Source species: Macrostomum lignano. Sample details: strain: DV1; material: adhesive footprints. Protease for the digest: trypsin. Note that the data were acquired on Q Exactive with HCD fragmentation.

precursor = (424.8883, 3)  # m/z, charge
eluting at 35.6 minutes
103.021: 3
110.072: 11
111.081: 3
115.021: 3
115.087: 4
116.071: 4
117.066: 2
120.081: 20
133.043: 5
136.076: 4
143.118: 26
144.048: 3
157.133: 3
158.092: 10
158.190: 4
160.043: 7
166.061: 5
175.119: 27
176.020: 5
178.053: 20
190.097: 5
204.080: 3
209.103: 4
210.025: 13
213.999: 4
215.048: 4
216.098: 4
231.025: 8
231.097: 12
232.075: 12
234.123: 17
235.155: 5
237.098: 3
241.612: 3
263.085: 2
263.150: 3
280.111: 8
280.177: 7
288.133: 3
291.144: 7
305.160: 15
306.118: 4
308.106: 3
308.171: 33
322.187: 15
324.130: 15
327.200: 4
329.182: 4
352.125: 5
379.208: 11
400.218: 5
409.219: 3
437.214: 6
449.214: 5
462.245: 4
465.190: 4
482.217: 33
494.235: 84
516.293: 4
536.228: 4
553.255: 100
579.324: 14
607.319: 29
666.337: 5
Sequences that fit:
- [Carbamidomethyl]-IHADLIAC[Carbamidomethyl]FR - 45%
- IH[Carbamidomethyl]ADLIAC[Carbamidomethyl]FR - 30%
These differ only in where the modification sits.
Precursor neutral mass: 1271.643 Da
Peak assignments (first sequence):
- y1+, 175.119
- y2+, 322.187
- y3+, 482.217
- y3++, 241.612
- y4+, 553.255
- y5+, 666.337
- b2+, 308.171
- b3+, 379.208
- b4+, 494.235
- b5+, 607.319
- y1-NH3+, 158.092
- y2-NH3+, 305.160
- y3-NH3+, 465.190
- y4-NH3+, 536.228
- a1+, 143.118
- a2+, 280.177
- a5+, 579.324
- internal AC[Carbamidomethyl]-CO, 204.080
- internal HA, 209.103
- internal AC[Carbamidomethyl], 232.075
- internal C[Carbamidomethyl]F-CO, 280.111
- internal C[Carbamidomethyl]F, 308.106
- internal HAD, 324.130
- internal HADL, 437.214
- immonium H, 110.072
- immonium F, 120.081
- immonium C(cam), 133.043